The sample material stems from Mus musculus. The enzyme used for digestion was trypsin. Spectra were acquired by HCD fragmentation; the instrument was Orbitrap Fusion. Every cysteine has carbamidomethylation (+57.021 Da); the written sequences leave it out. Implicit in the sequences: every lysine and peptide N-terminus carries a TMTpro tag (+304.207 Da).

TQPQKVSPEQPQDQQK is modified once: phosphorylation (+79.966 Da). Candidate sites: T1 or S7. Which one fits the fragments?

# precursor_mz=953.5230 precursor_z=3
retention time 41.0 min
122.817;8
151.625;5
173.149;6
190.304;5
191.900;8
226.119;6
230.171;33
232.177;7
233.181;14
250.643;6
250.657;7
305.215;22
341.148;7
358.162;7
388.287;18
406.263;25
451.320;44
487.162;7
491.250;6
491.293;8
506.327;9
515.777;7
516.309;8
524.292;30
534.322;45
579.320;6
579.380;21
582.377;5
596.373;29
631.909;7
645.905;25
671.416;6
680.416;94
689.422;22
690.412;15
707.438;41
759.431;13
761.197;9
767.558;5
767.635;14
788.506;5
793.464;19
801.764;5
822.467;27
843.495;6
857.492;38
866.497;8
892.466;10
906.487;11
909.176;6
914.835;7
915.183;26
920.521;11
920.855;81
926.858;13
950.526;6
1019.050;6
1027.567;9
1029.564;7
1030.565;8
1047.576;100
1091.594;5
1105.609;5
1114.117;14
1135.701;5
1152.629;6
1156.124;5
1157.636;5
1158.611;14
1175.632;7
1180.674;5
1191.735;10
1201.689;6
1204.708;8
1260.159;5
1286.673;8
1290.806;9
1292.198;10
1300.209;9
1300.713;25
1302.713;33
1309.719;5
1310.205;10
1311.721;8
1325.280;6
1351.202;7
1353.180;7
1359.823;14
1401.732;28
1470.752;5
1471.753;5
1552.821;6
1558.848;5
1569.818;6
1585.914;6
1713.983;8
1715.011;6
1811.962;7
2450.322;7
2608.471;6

When tested against b1 at 406.263, b2 at 534.322 and b5^2 at 596.373, the placement at S7 holds and the placement at T1 does not. The modification is located at S7, i.e. TQPQKVS[+79.9663]PEQPQDQQK.

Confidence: fairly confident
Ion assignments: 451.32 [y1]; 579.38 [y2]; 707.44 [y3]; 822.47 [y4]; 950.53 [y5]; 1047.58 [y6]; 524.29 [y6^2]; 1175.63 [y7]; 1401.73 [y9]; 406.26 [b1]; 534.32 [b2]; 759.43 [b4]; 1191.74 [b5]; 596.37 [b5^2]; 1290.81 [b6]; 645.91 [b6^2]; 1811.96 [b10]; 906.49 [b10^2]; 690.41 [y3-NH3]; 1029.56 [y6-H2O]; 515.78 [y6-NH3^2]; 1157.64 [y7-H2O]; 1158.61 [y7-NH3]; 579.32 [y7-H2O^2]; 1286.67 [y8-H2O]; 1470.75 [y10-H3PO4]; 1569.82 [y11-H3PO4]; 1114.12 [y14-H3PO4^2]; 516.31 [b2-H2O]; 1359.82 [b7-H3PO4]; 680.42 [b7-H3PO4^2]; 1585.91 [b9-H3PO4]; 793.46 [b9-H3PO4^2]; 1713.98 [b10-H3PO4]; 857.49 [b10-H3PO4^2]; 1027.57 [b13-H3PO4^2]; 1091.59 [b14-H3PO4^2]; 506.33 [a2]; 920.86 [precursor-H3PO4^3]; 226.12 [internal QP]; 341.15 [internal PQD]; 305.22 [intact tag]; 1030.57 [y6-H2O isotope]; 1471.75 [y10-H3PO4 isotope]